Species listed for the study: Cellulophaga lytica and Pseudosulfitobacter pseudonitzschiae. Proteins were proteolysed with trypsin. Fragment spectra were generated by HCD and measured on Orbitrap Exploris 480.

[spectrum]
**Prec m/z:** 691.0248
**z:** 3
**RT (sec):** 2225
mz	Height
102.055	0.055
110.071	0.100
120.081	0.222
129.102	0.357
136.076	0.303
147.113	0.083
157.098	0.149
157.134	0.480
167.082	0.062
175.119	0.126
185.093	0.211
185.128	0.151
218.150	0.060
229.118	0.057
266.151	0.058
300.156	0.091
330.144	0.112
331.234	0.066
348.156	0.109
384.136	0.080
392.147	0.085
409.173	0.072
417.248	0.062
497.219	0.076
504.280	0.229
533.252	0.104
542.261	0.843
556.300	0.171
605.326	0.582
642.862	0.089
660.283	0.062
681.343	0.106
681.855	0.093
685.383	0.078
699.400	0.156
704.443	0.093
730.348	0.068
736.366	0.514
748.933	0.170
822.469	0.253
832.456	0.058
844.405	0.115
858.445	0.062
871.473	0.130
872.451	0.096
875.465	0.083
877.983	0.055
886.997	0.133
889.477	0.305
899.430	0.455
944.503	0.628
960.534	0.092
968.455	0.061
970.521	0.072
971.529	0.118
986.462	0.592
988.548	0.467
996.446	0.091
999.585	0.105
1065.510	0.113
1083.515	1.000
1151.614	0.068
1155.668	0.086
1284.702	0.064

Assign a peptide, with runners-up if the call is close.
LKLTDNFGVPSYMTSLER 98%

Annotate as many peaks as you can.
175.119 y1; 417.248 y3; 504.280 y4; 605.326 y5; 736.366 y6; 899.430 y7; 986.462 y8; 1083.515 y9; 542.261 y9²⁺; 685.383 b6; 832.456 b7; 889.477 b8; 988.548 b9; 968.455 y8-H2O; 1065.510 y9-H2O; 533.252 y9-H2O²⁺; 871.473 b8-H2O; 872.451 b8-NH3; 971.529 b9-NH3; 129.102 internal-GV-CO; 157.098 internal-GV; 167.082 internal-PS-H2O; 185.093 internal-PS; 330.144 internal-PSY-H2O; 348.156 internal-PSY; 102.055 immonium E; 120.081 immonium F; 136.076 immonium Y

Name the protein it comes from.
Secretion system C-terminal sorting domain-containing protein (Celly_1734, F0RBD6, Cellulophaga lytica), residues 108 to 125.

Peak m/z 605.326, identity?
The identity of the m/z 605.326 peak is y5: the last 5 residues (TSLER), charge 1+.

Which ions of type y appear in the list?
y1, y3, y4, y5, y6, y7, y8 and y9.